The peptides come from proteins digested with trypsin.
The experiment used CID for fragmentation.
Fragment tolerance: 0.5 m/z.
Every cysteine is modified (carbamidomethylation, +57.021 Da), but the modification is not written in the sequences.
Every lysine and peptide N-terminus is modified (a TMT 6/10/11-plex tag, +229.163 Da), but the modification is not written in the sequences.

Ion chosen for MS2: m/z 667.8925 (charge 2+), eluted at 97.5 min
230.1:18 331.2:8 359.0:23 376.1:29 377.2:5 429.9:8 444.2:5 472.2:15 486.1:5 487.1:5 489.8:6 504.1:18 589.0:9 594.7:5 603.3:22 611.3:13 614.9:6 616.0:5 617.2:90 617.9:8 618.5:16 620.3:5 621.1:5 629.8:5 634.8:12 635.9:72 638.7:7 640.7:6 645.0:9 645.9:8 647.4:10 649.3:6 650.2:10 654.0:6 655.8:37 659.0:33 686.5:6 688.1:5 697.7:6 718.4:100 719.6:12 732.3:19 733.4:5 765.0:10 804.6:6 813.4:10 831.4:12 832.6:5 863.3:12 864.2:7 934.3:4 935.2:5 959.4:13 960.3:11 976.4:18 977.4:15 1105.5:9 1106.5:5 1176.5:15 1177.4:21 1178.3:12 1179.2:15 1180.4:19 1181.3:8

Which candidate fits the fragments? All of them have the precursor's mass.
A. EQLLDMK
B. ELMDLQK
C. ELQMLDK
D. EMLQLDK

The answer is B, ELMDLQK. The b and y ions that match come to 5 for A, 12 for B, 6 for C and 7 for D.

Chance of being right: 0.99
Peak labels: 376.1 = y1 +K | 504.1 = y2 +Q | 617.2 = y3 +L | 732.3 = y4 +D | 863.3 = y5 +M | 976.4 = y6 +L | 359.0 = b1 +E | 472.2 = b2 +L | 603.3 = b3 +M | 718.4 = b4 +D | 831.4 = b5 +L | 959.4 = b6 +Q | 486.1 = y2-H2O | 813.4 = b5-H2O | 331.2 = a1 | 444.2 = a2 | 659.0 = precursor-H2O^2+ | 377.2 = y1 isotope | 733.4 = y4 isotope | 864.2 = y5 isotope